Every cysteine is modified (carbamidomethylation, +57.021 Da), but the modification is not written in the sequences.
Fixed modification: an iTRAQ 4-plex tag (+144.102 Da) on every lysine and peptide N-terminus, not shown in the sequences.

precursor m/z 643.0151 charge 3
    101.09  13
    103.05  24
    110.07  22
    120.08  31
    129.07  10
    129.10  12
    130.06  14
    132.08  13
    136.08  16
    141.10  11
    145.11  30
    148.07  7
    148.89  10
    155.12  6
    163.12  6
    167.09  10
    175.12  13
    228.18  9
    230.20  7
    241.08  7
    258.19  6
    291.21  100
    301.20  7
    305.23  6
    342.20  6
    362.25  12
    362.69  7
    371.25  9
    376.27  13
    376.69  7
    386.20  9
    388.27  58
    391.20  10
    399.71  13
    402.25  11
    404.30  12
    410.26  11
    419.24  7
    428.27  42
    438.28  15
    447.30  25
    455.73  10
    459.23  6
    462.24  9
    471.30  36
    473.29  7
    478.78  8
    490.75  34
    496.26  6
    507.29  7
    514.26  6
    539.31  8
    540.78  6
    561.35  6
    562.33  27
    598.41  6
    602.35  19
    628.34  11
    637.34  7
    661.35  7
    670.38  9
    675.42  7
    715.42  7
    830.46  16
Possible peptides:
1) LVNMLDAVQENQHK (confidence 99%)
Chemical formula: C77[13C]6H139N23[15N]2O25S | Monoisotopic mass: 1926.0237 Da | Matched intensity: 38% | Bonds covered: 8 of 13 | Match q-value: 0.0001 | Organism: Homo sapiens | Precursor neutral mass: 1926.023 Da
Marked peaks: 110.07 imm. H, 145.11 intact tag, 230.20 a1, 258.19 b1, 291.21 y1, 391.20 y5-H2O²⁺, 410.26 y2-H2O, 428.27 y2, 455.73 y6-NH3²⁺, 471.30 b3, 539.31 y3-NH3, 540.78 y8-NH3²⁺, 602.35 b4, 637.34 precursor-NH3³⁺, 670.38 y4, 715.42 b5, 830.46 b6

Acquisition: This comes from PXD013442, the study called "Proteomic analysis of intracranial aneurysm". The sample under study is from Homo sapiens. Experimental condition: material: brain vessel tissue; groups in itraq mix: control and three intracranial aneurysm subgroups (pooled). Proteins were cut into peptides with trypsin. Acquisition details: instrument LTQ Orbitrap, fragmentation HCD.